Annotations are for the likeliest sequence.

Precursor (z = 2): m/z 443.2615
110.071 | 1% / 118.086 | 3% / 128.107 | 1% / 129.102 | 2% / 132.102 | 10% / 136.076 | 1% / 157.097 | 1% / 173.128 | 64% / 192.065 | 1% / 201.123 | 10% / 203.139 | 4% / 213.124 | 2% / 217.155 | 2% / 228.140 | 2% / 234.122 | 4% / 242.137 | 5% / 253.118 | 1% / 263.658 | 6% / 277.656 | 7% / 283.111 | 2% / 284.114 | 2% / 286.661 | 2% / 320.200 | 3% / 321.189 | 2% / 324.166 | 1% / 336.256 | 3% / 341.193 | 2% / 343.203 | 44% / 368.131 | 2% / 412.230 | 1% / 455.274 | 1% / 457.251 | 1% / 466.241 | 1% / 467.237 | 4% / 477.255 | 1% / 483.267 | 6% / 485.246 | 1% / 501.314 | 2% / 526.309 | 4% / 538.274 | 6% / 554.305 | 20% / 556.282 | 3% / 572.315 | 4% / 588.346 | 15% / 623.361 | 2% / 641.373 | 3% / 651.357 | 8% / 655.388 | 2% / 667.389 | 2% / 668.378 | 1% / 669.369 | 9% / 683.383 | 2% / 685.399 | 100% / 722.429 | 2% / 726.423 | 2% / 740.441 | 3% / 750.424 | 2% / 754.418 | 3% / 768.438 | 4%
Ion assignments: [(685.399, "y7"), (173.128, "a2"), (343.203, "y7²⁺"), (554.305, "internal PSRAAA"), (588.346, "y6"), (201.123, "b2"), (132.102, "y1"), (483.267, "internal PSRAA"), (203.139, "y2"), (754.418, "b8"), (667.389, "y7-H2O"), (683.383, "b7"), (341.193, "internal PSR"), (501.314, "y5"), (655.388, "a7"), (726.423, "a8"), (668.378, "y7-NH3"), (412.230, "internal PSRA")]
Best match: SLPSRAAAL
Chance of being right: 0.99
PTMs: none | Calculated monoisotopic mass: 884.5080 Da | Backbone bonds with an ion: 5 of 8 | Taxon: Homo sapiens | Observed mass: 884.508 Da

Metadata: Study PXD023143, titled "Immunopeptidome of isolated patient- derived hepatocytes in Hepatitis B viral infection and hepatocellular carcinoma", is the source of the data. Biological source: Homo sapiens. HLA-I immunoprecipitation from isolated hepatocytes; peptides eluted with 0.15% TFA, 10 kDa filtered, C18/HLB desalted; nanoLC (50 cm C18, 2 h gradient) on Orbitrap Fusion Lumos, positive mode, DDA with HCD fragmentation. Sample conditions: extract: HLA-I bound peptides (immunoprecipitation). Note that the peptides were measured with no protease digestion. Note that the data were acquired on Orbitrap Fusion Lumos with HCD fragmentation.